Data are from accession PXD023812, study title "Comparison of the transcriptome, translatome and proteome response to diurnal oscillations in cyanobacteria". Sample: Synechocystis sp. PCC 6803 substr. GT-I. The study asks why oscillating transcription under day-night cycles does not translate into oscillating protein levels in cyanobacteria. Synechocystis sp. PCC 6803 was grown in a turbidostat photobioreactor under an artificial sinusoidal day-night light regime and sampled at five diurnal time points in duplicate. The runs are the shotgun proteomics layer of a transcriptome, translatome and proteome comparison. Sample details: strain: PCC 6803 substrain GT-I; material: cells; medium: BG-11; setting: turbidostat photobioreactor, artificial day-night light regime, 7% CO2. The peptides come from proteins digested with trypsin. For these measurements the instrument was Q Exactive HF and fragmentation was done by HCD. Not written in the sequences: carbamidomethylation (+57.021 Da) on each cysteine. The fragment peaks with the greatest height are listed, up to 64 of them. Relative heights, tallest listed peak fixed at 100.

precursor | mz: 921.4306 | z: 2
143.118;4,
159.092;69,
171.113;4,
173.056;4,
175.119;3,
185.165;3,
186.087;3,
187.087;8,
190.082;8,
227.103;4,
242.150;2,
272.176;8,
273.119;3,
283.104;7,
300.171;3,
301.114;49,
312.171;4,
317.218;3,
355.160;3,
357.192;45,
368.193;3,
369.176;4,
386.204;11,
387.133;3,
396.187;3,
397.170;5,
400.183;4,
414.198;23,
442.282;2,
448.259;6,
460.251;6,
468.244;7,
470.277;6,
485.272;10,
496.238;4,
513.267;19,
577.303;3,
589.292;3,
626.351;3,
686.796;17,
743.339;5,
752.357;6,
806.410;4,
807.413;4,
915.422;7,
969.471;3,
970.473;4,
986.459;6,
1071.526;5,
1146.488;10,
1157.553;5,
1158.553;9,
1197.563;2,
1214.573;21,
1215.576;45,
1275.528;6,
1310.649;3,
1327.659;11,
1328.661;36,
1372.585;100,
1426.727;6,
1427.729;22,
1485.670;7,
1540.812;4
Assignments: a2 at 143.118; imm W at 159.092; b2 at 171.113; y1 at 175.119; PE internal at 227.103; IW-CO internal at 272.176; IW internal at 300.171; b3 at 357.192; y3-NH3 at 386.204; PEC internal at 387.133; a4 at 442.282; y4 at 460.251; b4 at 470.277; y5 at 589.292; y11++ at 686.796; y12++ at 743.339; y6 at 752.357; y7 at 915.422; y8 at 986.459; y9 at 1146.488; y10 at 1275.528; y11 at 1372.585; y12 at 1485.670
ID: GIWLPECAYYEGVER (very high, 99%)
Mods: only the fixed ones
Chemical formula: C84H120N20O25S
Theoretical neutral mass: 1840.8454 Da
Precursor error: +0.7 ppm
Residues whose order the peaks leave open: G1-I2, G12-E14